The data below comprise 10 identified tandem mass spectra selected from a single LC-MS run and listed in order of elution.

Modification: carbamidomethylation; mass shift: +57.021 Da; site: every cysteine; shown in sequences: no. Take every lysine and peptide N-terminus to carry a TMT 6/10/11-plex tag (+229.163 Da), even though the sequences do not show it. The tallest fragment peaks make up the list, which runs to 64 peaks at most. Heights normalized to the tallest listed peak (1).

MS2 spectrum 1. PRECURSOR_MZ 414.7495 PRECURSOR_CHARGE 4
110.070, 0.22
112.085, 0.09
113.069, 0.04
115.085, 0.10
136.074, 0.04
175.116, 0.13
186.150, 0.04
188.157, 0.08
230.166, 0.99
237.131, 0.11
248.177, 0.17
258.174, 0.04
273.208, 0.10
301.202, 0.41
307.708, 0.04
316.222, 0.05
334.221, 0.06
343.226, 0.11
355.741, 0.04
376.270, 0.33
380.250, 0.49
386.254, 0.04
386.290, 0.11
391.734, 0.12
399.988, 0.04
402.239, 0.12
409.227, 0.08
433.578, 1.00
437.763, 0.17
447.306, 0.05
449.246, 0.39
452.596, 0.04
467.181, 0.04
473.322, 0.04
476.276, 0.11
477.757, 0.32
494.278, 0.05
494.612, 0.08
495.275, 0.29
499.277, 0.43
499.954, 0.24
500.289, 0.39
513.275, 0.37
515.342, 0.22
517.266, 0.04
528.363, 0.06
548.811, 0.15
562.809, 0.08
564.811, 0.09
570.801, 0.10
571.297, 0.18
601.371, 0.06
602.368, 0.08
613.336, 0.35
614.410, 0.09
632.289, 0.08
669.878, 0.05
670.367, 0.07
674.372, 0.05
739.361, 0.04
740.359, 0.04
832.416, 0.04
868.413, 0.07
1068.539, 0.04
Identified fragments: 376.270 (y1 +K), 316.222 (y3++ +VR), 380.250 (y5++ +GA), 437.763 (y6++ +D), 495.275 (y7++ +D), 452.596 (y10+++ +LPR), 301.202 (b1 +A), 334.221 (b4++ +LPR), 391.734 (b5++ +D), 449.246 (b6++ +D), 477.757 (b7++ +G), 513.275 (b8++ +A), 562.809 (b9++ +V), 515.342 (y2-NH3), 258.174 (y2-NH3++), 614.410 (y3-NH3), 307.708 (y3-NH3++), 343.226 (y4-NH3++), 564.811 (y8-NH3++), 613.336 (y9-NH3++), 669.878 (y10-NH3++), 273.208 (a1), 386.290 (a2), 112.085 (imm. R-NH3), 230.166 (intact tag)
Peptide: ALPRDDGAVRK
How sure: confident
Calculated monoisotopic mass: 1654.9884 Da; Share of listed intensity explained: 53%; Cleavages seen: 8 of 10; Organism: Mus musculus

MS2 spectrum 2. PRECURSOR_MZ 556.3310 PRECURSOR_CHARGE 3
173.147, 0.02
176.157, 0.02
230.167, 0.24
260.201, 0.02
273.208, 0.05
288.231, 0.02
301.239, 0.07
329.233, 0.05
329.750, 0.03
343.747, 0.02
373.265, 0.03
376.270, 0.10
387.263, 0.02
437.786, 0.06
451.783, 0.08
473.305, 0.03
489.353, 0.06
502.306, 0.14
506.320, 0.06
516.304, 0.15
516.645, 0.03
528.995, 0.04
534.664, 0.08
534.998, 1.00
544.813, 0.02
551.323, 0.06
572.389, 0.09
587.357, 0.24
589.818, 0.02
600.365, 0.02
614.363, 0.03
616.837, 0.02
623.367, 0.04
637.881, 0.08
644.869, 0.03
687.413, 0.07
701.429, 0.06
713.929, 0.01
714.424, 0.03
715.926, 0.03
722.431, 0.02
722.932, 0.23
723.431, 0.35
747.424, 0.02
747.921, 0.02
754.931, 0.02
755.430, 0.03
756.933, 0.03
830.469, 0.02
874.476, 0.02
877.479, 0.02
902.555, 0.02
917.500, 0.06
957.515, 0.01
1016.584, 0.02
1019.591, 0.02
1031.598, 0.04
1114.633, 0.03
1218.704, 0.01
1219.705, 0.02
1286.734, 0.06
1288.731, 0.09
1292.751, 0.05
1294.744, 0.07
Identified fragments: 376.270 (y1 +K), 489.353 (y2 +I), 329.233 (b1 +V), 343.747 (b2++ +K), 387.263 (b3++ +S), 902.555 (b4 +E), 451.783 (b4++), 1031.598 (b5 +E), 516.304 (b5++), 589.818 (b6++ +M(+15.99)), 572.389 (y3-CH4SO), 701.429 (y4-CH4SO), 747.424 (y4-H2O), 830.469 (y5-CH4SO), 917.500 (y6-CH4SO), 1114.633 (b6-CH4SO), 301.239 (a1), 534.998 (p-CH4SO+++), 230.167 (intact tag)
Peptide: VKSEEM(+15.99)IK
How sure: fairly confident
Calculated monoisotopic mass: 1665.9944 Da; Share of listed intensity explained: 47%; Cleavages seen: 7 of 7; Organism: Mus musculus

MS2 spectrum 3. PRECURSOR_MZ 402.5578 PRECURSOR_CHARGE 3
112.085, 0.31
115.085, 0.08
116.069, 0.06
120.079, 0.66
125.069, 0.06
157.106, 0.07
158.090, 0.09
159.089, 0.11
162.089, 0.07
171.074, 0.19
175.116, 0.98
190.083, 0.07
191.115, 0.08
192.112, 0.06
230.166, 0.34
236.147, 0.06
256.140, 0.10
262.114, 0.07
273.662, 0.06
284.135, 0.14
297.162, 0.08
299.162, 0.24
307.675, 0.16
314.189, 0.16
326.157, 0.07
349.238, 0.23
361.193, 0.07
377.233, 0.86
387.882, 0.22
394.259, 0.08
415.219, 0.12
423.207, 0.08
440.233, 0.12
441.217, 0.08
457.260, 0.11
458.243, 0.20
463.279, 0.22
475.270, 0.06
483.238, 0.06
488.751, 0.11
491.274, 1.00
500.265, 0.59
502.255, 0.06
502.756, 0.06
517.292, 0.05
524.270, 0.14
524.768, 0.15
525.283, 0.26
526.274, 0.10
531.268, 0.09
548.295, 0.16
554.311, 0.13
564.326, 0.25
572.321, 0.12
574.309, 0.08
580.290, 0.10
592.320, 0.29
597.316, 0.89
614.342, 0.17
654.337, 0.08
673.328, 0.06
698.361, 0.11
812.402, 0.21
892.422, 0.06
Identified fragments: 175.116 (y1 +R), 517.292 (y3 +WR), 614.342 (y4 +P), 307.675 (y4++), 415.219 (y6++ +NT), 377.233 (b1 +F), 491.274 (b2 +N), 592.320 (b3 +T), 157.106 (y1-H2O), 158.090 (y1-NH3), 314.189 (y2-NH3), 500.265 (y3-NH3), 597.316 (y4-NH3), 299.162 (y4-NH3++), 698.361 (y5-NH3), 812.402 (y6-NH3), 574.309 (b3-H2O), 349.238 (a1), 463.279 (a2), 564.326 (a3), 256.140 (int(PW-CO)), 284.135 (int(PW)), 440.233 (int(PWR)), 112.085 (imm. R-NH3), 120.079 (imm. F), 159.089 (imm. W), 230.166 (intact tag)
Peptide: FNTPWRR
How sure: confident
Calculated monoisotopic mass: 1204.6668 Da; Share of listed intensity explained: 70%; Cleavages seen: 5 of 6

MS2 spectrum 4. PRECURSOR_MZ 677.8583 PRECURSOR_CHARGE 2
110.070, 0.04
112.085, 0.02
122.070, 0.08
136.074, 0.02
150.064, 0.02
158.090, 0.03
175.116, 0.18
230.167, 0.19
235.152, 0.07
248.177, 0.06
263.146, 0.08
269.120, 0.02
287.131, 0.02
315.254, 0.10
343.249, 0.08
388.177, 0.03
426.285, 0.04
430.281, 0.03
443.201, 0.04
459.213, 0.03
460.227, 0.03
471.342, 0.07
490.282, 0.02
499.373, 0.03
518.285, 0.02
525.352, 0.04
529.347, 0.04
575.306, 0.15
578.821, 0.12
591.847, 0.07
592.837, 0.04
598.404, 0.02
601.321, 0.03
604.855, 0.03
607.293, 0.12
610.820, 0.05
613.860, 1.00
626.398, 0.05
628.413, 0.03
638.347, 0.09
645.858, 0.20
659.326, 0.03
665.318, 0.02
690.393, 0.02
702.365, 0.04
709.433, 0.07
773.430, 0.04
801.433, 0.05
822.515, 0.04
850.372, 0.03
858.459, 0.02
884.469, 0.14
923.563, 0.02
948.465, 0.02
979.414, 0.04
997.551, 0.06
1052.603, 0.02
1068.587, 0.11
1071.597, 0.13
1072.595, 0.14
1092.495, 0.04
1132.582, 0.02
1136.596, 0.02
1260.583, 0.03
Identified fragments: 175.116 (y1 +R), 518.285 (y4 +LTE), 665.318 (y5 +M(+15.99)), 343.249 (b1 +L), 490.282 (b2 +M(+15.99)), 690.393 (b4 +VT), 158.090 (y1-NH3), 287.131 (y2-NH3), 388.177 (y3-NH3), 601.321 (y5-CH4SO), 702.365 (y6-CH4SO), 801.433 (y7-CH4SO), 948.465 (y8-CH4SO), 426.285 (b2-CH4SO), 525.352 (b3-CH4SO), 626.398 (b4-CH4SO), 773.430 (b5-CH4SO), 315.254 (a1), 645.858 (p-CH4SO++), 112.085 (imm. R-NH3), 230.167 (intact tag)
Peptide: LM(+15.99)VTM(+15.99)LTER
How sure: fairly confident
Calculated monoisotopic mass: 1353.7199 Da; Share of listed intensity explained: 27%; Cleavages seen: 5 of 8; Organism: Mus musculus

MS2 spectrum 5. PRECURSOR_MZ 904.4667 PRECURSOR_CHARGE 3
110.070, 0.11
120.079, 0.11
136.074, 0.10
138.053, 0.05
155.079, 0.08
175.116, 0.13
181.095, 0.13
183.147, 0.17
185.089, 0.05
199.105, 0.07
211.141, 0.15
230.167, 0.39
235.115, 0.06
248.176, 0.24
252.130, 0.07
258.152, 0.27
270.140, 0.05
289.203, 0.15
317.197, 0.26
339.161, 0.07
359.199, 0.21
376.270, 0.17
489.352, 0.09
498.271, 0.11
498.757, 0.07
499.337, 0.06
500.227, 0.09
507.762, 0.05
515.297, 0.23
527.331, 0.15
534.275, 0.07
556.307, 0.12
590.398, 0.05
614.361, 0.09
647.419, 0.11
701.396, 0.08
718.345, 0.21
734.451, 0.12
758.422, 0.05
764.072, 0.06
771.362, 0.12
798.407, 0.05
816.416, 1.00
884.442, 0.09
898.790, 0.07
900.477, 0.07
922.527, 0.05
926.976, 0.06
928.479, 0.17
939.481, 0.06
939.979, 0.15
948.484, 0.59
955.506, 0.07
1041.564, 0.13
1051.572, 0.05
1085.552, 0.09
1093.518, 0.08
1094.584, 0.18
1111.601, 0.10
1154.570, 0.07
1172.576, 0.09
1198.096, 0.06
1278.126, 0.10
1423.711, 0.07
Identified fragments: 175.116 (y1 +R), 359.199 (y3 +PS), 515.297 (y4 +R), 258.152 (y4++), 1111.601 (y10), 556.307 (y10++), 948.484 (y18++), 1198.096 (y23++), 317.197 (b1 +S), 527.331 (b3 +PI), 614.361 (b4 +S), 701.396 (b5 +S), 816.416 (b6 +D), 1085.552 (b9 +PTA), 1172.576 (b10 +S), 498.271 (y4-NH3), 771.362 (y7-NH3), 884.442 (y8-NH3), 1094.584 (y10-NH3), 1423.711 (y13-NH3), 939.481 (y18-H2O++), 939.979 (y18-NH3++), 798.407 (b6-H2O), 1154.570 (b10-H2O), 289.203 (a1), 499.337 (a3), 898.790 (p-NH3+++), 181.095 (int(PT-H2O)), 183.147 (int(PI-CO)), 185.089 (int(PS)), 199.105 (int(PT)), 211.141 (int(PI)), 252.130 (int(PTA-H2O)), 270.140 (int(PTA)), 500.227 (int(PISSD)), 230.167 (intact tag)
Peptide: SPISSDPTASVTNNPILSADRPSR
How sure: fairly confident
Calculated monoisotopic mass: 2710.4089 Da; Share of listed intensity explained: 69%; Cleavages seen: 11 of 23; Organism: Mus musculus

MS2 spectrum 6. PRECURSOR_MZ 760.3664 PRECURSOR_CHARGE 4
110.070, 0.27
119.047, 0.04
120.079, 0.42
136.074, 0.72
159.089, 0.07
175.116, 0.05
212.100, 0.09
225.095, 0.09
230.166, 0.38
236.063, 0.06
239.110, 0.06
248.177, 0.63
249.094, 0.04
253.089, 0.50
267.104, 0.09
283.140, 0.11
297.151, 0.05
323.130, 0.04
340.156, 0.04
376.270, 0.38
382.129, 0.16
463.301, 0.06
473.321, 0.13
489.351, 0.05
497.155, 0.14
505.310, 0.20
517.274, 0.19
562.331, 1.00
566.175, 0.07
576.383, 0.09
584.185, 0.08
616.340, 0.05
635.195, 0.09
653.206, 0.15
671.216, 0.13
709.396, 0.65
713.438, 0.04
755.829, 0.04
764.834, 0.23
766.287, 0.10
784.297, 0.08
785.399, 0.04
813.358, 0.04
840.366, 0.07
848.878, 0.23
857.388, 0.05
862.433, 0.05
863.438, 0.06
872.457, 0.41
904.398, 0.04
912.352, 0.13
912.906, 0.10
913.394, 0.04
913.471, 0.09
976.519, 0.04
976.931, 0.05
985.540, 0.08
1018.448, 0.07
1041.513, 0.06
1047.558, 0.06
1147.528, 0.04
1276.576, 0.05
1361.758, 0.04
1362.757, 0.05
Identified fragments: 376.270 (y1 +K), 505.310 (y2 +E), 562.331 (y3 +G), 709.396 (y4 +F), 872.457 (y5 +Y), 985.540 (y6 +L), 764.834 (b11++), 848.878 (b13++ +PA), 912.906 (b14++ +Q), 976.931 (b15++ +Q), 755.829 (b11-H2O++), 840.366 (b13-NH3++), 904.398 (b14-NH3++), 1018.448 (b16-H2O++), 212.100 (int(NP)), 239.110 (int(HE-CO)), 249.094 (int(HE-H2O)), 267.104 (int(HE)), 297.151 (int(PAQ)), 382.129 (int(HED)), 110.070 (imm. H), 120.079 (imm. F), 136.074 (imm. Y), 159.089 (imm. W), 230.166 (intact tag)
Peptide: DHEDSSLQWSNPAQQTLYFGEK
How sure: fairly confident
Calculated monoisotopic mass: 3037.4823 Da; Share of listed intensity explained: 61%; Cleavages seen: 10 of 21; Organism: Mus musculus

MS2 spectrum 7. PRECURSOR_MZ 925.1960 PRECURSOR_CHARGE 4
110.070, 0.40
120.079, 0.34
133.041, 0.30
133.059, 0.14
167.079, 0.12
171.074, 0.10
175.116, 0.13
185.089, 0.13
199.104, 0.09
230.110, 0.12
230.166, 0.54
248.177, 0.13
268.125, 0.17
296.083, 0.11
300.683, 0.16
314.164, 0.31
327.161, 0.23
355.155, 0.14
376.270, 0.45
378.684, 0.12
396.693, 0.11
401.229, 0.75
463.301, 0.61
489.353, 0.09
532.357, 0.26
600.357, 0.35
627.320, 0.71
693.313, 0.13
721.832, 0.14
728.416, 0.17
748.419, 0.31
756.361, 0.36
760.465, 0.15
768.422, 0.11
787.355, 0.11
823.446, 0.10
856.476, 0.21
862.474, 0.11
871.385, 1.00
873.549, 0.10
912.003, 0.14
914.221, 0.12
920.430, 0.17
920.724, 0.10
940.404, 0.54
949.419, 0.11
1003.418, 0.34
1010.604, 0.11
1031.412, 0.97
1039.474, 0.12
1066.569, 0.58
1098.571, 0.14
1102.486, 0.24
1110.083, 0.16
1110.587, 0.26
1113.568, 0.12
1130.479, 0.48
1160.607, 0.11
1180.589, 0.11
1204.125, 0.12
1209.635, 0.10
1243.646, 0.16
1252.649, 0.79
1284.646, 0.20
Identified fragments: 376.270 (y1 +K), 463.301 (y2 +S), 600.357 (y3 +H), 300.683 (y3++), 728.416 (y5 +GA), 856.476 (y7 +GA), 1113.568 (y9 +EQ), 748.419 (y12++ +RLI), 862.474 (y14++ +LD), 912.003 (y15++ +V), 1098.571 (y18++ +PM(+15.99)E), 1284.646 (y22++), 401.229 (b2 +GN), 627.320 (b4 +PE), 756.361 (b5 +E), 871.385 (b6 +D), 1031.412 (b7 +C), 1130.479 (b8 +V), 1209.635 (y10-NH3), 1066.569 (y18-CH4SO++), 1252.649 (y22-CH4SO++), 1003.418 (a7), 1102.486 (a8), 167.079 (int(PS-H2O)), 185.089 (int(PS)), 110.070 (imm. H), 133.041 (imm. C(cam)), 230.166 (intact tag)
Peptide: GNPEEDCVPSTSPM(+15.99)EVLDRLIEQGAGAHSK
How sure: confident
Calculated monoisotopic mass: 3696.8129 Da; Share of listed intensity explained: 66%; Cleavages seen: 16 of 29; Organism: Mus musculus

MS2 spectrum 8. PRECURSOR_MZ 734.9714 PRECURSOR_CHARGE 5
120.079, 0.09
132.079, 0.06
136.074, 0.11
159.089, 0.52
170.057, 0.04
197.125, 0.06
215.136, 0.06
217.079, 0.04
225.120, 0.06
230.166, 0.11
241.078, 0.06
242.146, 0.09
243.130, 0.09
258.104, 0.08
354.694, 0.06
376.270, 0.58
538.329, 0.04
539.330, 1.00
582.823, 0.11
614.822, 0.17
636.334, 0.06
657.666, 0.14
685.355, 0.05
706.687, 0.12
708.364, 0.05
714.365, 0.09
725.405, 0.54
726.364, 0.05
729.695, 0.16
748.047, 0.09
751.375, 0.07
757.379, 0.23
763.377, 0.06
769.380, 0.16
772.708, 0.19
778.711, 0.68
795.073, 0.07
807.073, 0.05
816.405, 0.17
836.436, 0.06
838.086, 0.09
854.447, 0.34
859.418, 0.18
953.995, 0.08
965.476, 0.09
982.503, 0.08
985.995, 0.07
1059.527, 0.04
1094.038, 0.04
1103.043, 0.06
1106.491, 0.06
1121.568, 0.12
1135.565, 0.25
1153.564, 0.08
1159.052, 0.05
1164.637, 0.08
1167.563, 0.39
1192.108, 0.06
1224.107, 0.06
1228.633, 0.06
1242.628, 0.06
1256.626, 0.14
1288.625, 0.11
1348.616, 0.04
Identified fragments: 376.270 (y1 +K), 539.330 (y2 +Y), 725.405 (y3 +W), 854.447 (y4 +E), 982.503 (y5 +Q), 1228.633 (b8), 614.822 (b8++), 985.995 (b14++), 657.666 (b14+++), 1059.527 (b15++ +F), 706.687 (b15+++), 1103.043 (b16++ +S), 1167.563 (b17++ +E), 778.711 (b17+++), 1224.107 (b18++ +L), 816.405 (b18+++), 1288.625 (b19++ +E), 859.418 (b19+++), 354.694 (y3-NH3++), 836.436 (y4-H2O), 965.476 (y5-NH3), 1164.637 (b8-CH4SO), 1094.038 (b16-H2O++), 1159.052 (b17-NH3++), 215.136 (int(EL-CO)), 217.079 (int(SE)), 225.120 (int(EL-H2O)), 242.146 (int(LQ)), 243.130 (int(EL)), 258.104 (int(QE)), 120.079 (imm. F), 136.074 (imm. Y), 159.089 (imm. W), 230.166 (intact tag)
Peptide: LRPEM(+15.99)LQDLRENTEFSELELQEWYK
How sure: confident
Calculated monoisotopic mass: 3669.8754 Da; Share of listed intensity explained: 70%; Cleavages seen: 12 of 24; Organism: Mus musculus

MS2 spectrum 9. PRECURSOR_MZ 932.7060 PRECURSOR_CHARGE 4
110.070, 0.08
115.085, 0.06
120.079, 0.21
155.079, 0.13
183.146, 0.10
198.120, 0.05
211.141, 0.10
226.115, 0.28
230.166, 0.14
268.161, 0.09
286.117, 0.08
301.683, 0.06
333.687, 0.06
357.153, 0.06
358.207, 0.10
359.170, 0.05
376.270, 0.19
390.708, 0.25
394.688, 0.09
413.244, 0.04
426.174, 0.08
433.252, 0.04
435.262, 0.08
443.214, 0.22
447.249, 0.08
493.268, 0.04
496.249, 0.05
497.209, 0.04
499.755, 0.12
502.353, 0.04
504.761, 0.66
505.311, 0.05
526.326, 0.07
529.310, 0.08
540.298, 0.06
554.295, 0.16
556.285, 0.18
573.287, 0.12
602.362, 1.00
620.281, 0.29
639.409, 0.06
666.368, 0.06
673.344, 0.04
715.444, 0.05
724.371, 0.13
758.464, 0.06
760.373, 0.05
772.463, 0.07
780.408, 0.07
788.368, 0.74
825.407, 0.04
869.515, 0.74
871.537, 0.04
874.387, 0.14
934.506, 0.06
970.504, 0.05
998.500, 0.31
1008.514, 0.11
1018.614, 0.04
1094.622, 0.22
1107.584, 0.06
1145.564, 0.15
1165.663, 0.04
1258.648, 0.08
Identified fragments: 376.270 (y1 +K), 505.311 (y2 +E), 602.362 (y3 +P), 301.683 (y3++), 715.444 (y4 +L), 772.463 (y5 +G), 869.515 (y6 +P), 435.262 (y6++), 1094.622 (y8 +PQ), 1165.663 (y9 +A), 620.281 (b4), 788.368 (b6 +PA), 998.500 (b8 +PI), 1145.564 (b9 +F), 1258.648 (b10 +L), 556.285 (b4-CH4SO), 724.371 (b6-CH4SO), 934.506 (b8-CH4SO), 760.373 (a6), 970.504 (a8), 155.079 (int(PG)), 183.146 (int(PI-CO)), 198.120 (int(PQ-CO)), 211.141 (int(PI)), 226.115 (int(PQ)), 268.161 (int(PGL)), 286.117 (int(PMG)), 357.153 (int(PMGA)), 358.207 (int(PIF)), 493.268 (int(PQPGL)), 673.344 (int(PIFLSD)), 120.079 (imm. F), 230.166 (intact tag)
Peptide: AM(+15.99)GDPAPIFLSDGTAAAQCPMGASAPQPGLPEK
How sure: fairly confident
Calculated monoisotopic mass: 3726.8461 Da; Share of listed intensity explained: 65%; Cleavages seen: 13 of 32; Organism: Mus musculus

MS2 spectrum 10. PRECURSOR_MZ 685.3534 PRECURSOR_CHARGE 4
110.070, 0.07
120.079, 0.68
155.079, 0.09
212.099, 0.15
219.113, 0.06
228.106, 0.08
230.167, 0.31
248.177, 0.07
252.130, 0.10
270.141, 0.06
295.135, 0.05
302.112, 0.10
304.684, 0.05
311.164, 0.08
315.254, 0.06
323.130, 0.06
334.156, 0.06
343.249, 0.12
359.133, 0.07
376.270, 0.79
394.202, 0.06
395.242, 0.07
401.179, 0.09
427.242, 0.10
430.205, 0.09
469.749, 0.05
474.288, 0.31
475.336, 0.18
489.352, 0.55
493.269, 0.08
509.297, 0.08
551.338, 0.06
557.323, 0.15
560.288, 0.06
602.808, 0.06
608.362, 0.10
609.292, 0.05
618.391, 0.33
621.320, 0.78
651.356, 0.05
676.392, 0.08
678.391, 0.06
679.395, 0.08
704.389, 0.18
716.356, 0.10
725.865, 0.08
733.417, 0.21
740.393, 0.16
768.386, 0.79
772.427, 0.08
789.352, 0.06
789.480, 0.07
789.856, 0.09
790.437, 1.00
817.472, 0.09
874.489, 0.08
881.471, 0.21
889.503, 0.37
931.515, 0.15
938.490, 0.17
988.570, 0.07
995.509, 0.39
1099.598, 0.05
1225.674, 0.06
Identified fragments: 376.270 (y1 +K), 489.352 (y2 +L), 618.391 (y3 +E), 733.417 (y4 +D), 790.437 (y5 +G), 889.503 (y6 +V), 988.570 (y7 +V), 343.249 (b1 +I), 474.288 (b2 +M), 621.320 (b3 +M(+15.99)), 768.386 (b4 +F), 881.471 (b5 +I), 938.490 (b6 +G), 995.509 (b7 +G), 772.427 (y5-H2O), 1225.674 (y10-CH4SO), 557.323 (b3-CH4SO), 704.389 (b4-CH4SO), 817.472 (b5-CH4SO), 874.489 (b6-CH4SO), 931.515 (b7-CH4SO), 1099.598 (b9-CH4SO), 315.254 (a1), 740.393 (a4), 155.079 (int(GP)), 212.099 (int(GGP)), 252.130 (int(PAT-H2O)), 270.141 (int(PAT)), 302.112 (int(PGM(+15.99))), 359.133 (int(GPGM(+15.99))), 401.179 (int(PGM(+15.99)V)), 120.079 (imm. F), 230.167 (intact tag)
Peptide: IMM(+15.99)FIGGPATQGPGM(+15.99)VVGDELK
How sure: fairly confident
Calculated monoisotopic mass: 2737.4259 Da; Share of listed intensity explained: 79%; Cleavages seen: 14 of 21; Organism: Mus musculus

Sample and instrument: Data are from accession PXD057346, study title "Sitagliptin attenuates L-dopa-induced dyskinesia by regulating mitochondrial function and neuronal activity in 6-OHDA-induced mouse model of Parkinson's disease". This one is from Mus musculus. Recorded for this sample: run type: fraction series; material: striatum; mixed conditions: vehicle + L-dopa and sitagliptin + L-dopa; fraction: fraction 01. The digest was prepared with trypsin. The spectra come from Orbitrap Exploris 240, and fragmentation was by HCD.